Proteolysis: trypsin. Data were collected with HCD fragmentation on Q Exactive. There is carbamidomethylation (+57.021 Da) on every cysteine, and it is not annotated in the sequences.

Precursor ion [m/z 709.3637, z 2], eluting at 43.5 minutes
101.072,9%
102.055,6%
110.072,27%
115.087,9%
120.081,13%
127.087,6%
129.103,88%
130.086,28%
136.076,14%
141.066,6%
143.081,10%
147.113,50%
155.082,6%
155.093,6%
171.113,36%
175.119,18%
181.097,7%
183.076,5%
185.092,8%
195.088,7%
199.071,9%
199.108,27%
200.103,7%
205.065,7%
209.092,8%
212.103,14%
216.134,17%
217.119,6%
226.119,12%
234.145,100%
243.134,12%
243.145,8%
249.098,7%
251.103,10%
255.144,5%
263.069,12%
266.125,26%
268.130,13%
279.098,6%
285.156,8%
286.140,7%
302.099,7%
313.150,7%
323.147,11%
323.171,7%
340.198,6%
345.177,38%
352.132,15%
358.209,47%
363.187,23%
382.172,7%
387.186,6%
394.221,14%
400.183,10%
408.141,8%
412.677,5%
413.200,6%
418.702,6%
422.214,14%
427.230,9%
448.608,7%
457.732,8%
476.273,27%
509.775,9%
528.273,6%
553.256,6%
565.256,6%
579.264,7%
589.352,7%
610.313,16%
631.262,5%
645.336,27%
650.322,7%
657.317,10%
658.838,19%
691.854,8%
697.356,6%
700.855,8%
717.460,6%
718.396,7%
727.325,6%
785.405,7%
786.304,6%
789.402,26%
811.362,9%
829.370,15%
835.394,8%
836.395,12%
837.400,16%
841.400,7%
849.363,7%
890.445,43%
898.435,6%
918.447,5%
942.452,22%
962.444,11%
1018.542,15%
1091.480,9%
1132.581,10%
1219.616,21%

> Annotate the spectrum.
234.145 [y2+] | 129.103 [y1-H2O+] | 147.113 [y1+] | 890.445 [y8+] | 345.177 [y3-H2O+] | 171.113 [a2+] | 130.086 [y1-NH3+] | 199.108 [b2+] | 476.273 [y4+] | 363.187 [y3+] | 942.452 [b9+] | 1219.616 [y11+] | 658.838 [y12++] | 216.134 [y2-H2O+] | 610.313 [y11++] | 829.370 [b8+] | 1018.542 [y9+] | 268.130 [b3-H2O+] | 243.134 [internal EI] | 1132.581 [y10+] | 400.183 [b4+] | 509.775 [y9++] | 427.230 [internal PSNK] | 811.362 [b8-H2O+] | 700.855 [precursor-NH3++] | 243.145 [internal NK] | 185.092 [internal PS] | 382.172 [b4-H2O+] | 718.396 [y6+] | 302.099 [internal GDE] | 181.097 [b2-H2O+] | 650.322 [y12-NH3++] | 589.352 [y5+] | 286.140 [b3+] | 102.055 [imm E] | 217.119 [y2-NH3+] | 528.273 [b5+]

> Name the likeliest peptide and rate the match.
TPSNKGDEILESK (firm, 99%)